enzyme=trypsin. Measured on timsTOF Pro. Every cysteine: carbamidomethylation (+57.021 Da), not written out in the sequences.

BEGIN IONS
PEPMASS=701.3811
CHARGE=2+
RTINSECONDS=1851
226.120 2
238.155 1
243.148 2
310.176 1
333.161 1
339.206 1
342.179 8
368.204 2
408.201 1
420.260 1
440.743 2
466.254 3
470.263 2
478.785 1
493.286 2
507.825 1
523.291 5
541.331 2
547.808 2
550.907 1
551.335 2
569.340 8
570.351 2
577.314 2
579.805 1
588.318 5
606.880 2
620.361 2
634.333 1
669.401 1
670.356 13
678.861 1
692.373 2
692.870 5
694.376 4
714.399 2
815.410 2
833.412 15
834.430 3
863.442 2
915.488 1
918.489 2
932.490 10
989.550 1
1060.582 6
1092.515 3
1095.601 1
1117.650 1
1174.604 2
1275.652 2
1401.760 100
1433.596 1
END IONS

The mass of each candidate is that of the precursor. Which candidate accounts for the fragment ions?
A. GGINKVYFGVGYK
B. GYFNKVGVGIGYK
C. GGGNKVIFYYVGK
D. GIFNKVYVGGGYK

Answer: A

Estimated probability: 99%
Fragment ions:
y2	310.176
b4	342.179
b5	470.263
y5	523.291
b6-H2O	551.335
b6	569.340
y6	670.356
precursor-H2O 2+	692.373
precursor-NH3 2+	692.870
b7-H2O	714.399
y7	833.412
b9-H2O	918.489
y8	932.490
y9	1060.582
y10	1174.604
precursor	1401.760